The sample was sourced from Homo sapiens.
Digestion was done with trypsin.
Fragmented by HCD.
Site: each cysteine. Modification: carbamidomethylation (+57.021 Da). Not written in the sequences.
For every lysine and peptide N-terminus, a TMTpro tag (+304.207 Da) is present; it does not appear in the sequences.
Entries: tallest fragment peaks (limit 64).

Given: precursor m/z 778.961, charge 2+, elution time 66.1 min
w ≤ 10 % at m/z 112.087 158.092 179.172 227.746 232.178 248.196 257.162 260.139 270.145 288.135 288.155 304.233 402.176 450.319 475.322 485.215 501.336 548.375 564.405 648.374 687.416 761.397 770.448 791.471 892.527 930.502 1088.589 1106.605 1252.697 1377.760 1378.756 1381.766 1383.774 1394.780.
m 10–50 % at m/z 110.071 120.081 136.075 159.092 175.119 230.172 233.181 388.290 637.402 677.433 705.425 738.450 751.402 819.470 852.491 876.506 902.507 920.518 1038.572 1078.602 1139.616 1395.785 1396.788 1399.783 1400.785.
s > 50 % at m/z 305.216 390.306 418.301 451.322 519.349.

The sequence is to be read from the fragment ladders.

The precursor at m/z 778.961 with charge 2+ has a neutral mass of 1555.907 Da.

y series, C-terminal residue first, counted from water plus a proton (19.018):
y1 451.322: +432.304 = K(+304.21)
y2 637.402: +186.080 = W
y3 738.450: +101.048 = T
y4 852.491: +114.041 = N
y5 1038.572: +186.081 = W
y6 1139.616: +101.044 = T
Last y ion to MH+: 417.30 = L/I with the terminal +304.21

b series (read from the N-terminus; start 1.007, a proton):
b1 418.301: +417.294 = L/I with the terminal +304.21
b2 519.349: +101.048 = T
b3 705.425: +186.076 = W
b4 819.470: +114.045 = N
b5 920.518: +101.048 = T
b6 1106.605: +186.087 = W
Subtracting water and the last b ion from MH+: 432.30 = K(+304.21)

Result: ITWNTWK, 1555.901 Da (calculated). Note that the steps do not separate L from I.

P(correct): 0.99
Fragment ions: 159.092 [immonium W] | 260.139 [internal TW-CO] | 288.135 [internal TW] | 305.216 [whole tag] | 390.306 [a1] | 402.176 [internal TWN] | 418.301 [b1] | 451.322 [y1] | 501.336 [b2-H2O] | 519.349 [b2] | 637.402 [y2] | 677.433 [a3] | 687.416 [b3-H2O] | 705.425 [b3] | 738.450 [y3] | 770.448 [prec-NH3(2+)] | 791.471 [a4] | 819.470 [b4] | 852.491 [y4] | 892.527 [a5] | 902.507 [b5-H2O] | 920.518 [b5] | 1038.572 [y5] | 1078.602 [a6] | 1088.589 [b6-H2O] | 1106.605 [b6] | 1139.616 [y6]